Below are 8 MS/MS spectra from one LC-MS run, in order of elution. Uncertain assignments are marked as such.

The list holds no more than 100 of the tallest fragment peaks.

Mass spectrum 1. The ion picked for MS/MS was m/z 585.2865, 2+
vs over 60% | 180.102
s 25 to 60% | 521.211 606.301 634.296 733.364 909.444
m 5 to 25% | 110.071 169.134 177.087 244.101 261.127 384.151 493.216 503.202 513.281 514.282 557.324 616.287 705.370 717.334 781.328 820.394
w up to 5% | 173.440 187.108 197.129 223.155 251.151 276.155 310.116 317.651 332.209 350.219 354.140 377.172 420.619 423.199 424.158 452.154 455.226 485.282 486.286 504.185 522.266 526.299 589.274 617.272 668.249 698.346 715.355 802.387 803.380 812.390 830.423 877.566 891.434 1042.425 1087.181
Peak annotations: 177.087 is y2 +SA, 276.155 is y3 +V, 526.299 is y5 +HI, 698.346 is y7 +GD, 812.390 is y8 +N, 909.444 is y9 +P, 455.226 is y9(2+), 261.127 is b2 +IM(+15.99), 781.328 is b7, 891.434 is y9-H2O, 197.129 is b2-CH4SO, 717.334 is b7-CH4SO, 110.071 is imm(H)
Best hit: IM(+15.99)PNGDHIVSA, 0.99
Measured neutral mass: 1168.558 Da
Residues the ladder does not order: I1-M2, G5-D6, S10-A11

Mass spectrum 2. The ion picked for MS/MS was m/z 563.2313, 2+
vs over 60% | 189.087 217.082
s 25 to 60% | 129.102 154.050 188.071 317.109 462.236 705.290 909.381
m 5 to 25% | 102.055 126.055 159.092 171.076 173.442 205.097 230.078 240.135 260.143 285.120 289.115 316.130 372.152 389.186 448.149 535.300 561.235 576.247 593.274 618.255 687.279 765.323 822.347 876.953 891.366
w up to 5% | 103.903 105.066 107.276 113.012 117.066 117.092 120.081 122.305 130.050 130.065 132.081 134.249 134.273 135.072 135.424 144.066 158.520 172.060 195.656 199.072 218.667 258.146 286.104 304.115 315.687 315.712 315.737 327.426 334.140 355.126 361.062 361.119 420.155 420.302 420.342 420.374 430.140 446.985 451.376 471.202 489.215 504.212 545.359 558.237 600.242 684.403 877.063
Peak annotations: 205.097 is y1 +W, 334.140 is y2 +E, 462.236 is y3 +K, 593.274 is y4 +M, 765.323 is y6 +GD, 822.347 is y7 +G, 909.381 is y8 +S, 217.082 is b2 +SE, 304.115 is b3 +S, 316.130 is y2-H2O, 576.247 is y4-NH3, 891.366 is y8-H2O, 199.072 is b2-H2O, 286.104 is b3-H2O, 189.087 is a2, 230.078 is internal GGD, 317.109 is internal SGGD, 361.119 is internal GGDM, 389.186 is internal MKE, 504.212 is internal DMKE, 102.055 is imm(E), 159.092 is imm(W)
Best hit: SESGGDMKEW, 0.99
Measured neutral mass: 1124.448 Da
Residues the ladder does not order: S1-E2, G5-D6

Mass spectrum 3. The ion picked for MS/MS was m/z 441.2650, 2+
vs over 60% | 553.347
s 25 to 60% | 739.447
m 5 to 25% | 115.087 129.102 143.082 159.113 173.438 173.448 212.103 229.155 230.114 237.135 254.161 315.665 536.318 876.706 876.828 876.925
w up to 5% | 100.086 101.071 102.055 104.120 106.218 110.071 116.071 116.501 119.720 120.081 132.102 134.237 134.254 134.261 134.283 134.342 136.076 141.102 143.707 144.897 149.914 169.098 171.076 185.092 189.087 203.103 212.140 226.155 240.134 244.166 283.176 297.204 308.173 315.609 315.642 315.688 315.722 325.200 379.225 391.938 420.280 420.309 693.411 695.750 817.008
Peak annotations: 132.102 is y1 +L, 229.155 is y2 +P, 553.347 is y5 +PRA, 739.447 is y7 +SV, 143.082 is b2 +AA, 230.114 is b3 +S, 536.318 is y5-NH3, 212.103 is b3-H2O, 115.087 is a2, 141.102 is internal AP-CO, 169.098 is internal AP, 254.161 is internal PR, 325.200 is internal PRA
Best hit: AASVPRAPL, 0.90
Measured neutral mass: 880.515 Da
Residues the ladder does not order: P5-A7

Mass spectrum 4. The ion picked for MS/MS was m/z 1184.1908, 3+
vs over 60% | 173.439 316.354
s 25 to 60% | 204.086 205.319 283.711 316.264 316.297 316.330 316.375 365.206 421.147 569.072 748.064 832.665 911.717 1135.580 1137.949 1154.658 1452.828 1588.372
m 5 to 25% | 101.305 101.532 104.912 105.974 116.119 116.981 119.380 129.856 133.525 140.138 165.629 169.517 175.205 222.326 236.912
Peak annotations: no assignments
Best hit: no reliable match
Measured neutral mass: 3549.551 Da

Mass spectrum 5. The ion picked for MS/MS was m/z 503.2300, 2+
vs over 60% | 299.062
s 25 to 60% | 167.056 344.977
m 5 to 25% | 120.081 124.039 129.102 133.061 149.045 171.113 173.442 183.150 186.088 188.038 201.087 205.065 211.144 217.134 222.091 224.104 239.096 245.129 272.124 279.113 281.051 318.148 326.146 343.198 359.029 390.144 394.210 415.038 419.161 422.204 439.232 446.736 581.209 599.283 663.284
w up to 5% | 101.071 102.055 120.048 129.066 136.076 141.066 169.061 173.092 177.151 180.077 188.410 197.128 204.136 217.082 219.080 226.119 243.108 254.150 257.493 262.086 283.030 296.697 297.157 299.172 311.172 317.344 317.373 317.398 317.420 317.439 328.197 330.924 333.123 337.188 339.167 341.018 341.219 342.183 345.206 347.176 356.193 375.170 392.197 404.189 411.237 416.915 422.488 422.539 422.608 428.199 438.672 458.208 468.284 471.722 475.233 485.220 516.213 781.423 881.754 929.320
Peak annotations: no assignments
Best hit: not identified
Measured neutral mass: 1004.445 Da

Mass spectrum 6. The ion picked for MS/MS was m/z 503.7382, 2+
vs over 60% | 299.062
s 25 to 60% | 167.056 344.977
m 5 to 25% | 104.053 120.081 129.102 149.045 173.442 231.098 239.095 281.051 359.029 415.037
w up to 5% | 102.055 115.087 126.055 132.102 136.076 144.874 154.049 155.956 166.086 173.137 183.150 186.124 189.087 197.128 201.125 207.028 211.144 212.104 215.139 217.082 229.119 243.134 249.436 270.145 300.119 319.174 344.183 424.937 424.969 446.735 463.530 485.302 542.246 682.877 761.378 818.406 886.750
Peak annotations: no assignments
Best hit: not identified
Measured neutral mass: 1005.462 Da

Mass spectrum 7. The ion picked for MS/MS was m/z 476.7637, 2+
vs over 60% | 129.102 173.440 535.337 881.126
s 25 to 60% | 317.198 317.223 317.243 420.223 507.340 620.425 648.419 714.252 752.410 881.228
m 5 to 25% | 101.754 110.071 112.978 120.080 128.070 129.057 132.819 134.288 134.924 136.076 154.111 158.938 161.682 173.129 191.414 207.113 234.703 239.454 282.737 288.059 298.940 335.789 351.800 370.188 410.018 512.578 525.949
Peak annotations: no assignments
Best hit: no peptide assigned
Measured neutral mass: 951.513 Da

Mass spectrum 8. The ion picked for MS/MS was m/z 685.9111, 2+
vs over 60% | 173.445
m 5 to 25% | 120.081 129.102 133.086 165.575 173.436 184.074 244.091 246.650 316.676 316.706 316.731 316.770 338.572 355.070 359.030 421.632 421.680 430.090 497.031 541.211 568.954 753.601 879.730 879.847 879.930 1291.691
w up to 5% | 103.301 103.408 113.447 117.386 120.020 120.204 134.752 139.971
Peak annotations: no assignments
Best hit: no reliable match
Measured neutral mass: 1369.808 Da

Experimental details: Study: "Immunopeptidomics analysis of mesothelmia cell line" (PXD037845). Organism(s): Homo sapiens. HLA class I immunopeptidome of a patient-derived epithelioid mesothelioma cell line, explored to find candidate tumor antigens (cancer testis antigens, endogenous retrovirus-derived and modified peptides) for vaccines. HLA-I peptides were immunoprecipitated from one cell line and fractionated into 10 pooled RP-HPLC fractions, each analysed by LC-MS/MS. The workflow contained no protease digestion step. The instrument used was Orbitrap Fusion.